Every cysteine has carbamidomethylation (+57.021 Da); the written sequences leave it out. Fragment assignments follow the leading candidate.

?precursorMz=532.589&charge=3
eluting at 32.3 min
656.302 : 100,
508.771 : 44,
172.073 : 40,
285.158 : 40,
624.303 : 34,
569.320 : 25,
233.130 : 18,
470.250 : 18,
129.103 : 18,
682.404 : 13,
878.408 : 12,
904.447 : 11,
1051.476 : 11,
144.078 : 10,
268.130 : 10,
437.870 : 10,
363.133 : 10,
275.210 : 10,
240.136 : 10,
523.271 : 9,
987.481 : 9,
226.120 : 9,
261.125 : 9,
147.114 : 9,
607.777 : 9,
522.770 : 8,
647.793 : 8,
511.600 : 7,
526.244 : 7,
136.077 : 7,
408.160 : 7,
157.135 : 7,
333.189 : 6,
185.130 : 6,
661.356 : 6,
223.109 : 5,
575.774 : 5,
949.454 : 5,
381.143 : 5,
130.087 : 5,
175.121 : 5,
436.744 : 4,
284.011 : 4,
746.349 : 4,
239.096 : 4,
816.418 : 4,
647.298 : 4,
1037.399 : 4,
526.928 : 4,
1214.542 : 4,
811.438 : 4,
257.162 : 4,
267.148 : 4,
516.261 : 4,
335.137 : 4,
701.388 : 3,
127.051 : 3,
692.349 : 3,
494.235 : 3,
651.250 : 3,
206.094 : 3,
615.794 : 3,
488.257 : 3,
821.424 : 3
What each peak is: y1-H2O = 129.103 | y1-NH3 = 130.087 | imm. Y = 136.077 | a2 = 144.078 | y1 = 147.114 | b2 = 172.073 | int(PY-CO) = 233.130 | a3 = 257.162 | int(PY) = 261.125 | b3-H2O = 267.148 | b3-NH3 = 268.130 | y2 = 275.210 | b3 = 285.158 | int(PYM[+15.9949]) = 408.160 | y10^3 = 437.870 | y8^2 = 526.244 | y9-CH4SO^2 = 575.774 | y9^2 = 607.777 | y10-CH4SO^2 = 624.303 | y10-H2O^2 = 647.298 | y10-NH3^2 = 647.793 | int(PYM[+15.9949]NE) = 651.250 | y10^2 = 656.302 | y5 = 661.356 | y7 = 904.447 | y8-CH4SO = 987.481 | y8 = 1051.476 | y9 = 1214.542
Rank 1: NGIPYM[+15.9949]NEEQEKK (near certain)
Share of listed intensity explained: 60% | Source protein: Poly(A)-specific ribonuclease PNLDC1 (PNLDC1, Q8NA58) | Protein positions: 117-129 | Measured neutral mass: 1594.745 Da

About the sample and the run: The sample under study is from Homo sapiens. The proteins were cleaved with trypsin. Ion dissociation was performed by HCD.